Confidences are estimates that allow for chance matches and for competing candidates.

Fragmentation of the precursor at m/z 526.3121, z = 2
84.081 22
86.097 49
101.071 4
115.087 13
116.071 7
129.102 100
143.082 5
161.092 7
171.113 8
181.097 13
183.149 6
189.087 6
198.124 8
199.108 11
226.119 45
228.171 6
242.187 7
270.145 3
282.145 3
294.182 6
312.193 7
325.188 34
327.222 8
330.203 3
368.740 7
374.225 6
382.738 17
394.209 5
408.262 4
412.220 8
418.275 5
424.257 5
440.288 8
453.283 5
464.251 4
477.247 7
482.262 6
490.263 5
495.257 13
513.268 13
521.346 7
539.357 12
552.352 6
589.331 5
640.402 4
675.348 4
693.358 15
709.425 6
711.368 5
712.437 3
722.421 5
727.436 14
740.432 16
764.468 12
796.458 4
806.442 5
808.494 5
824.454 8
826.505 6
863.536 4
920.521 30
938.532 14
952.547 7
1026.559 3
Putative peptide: unassigned

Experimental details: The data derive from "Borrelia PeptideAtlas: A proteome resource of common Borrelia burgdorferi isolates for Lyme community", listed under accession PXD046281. The sample under study is from Borreliella burgdorferi. Sample details: run type: fraction series; strain: B31-5A4; extract: total proteome, high pH reversed-phase fractionation; fraction: fraction 9.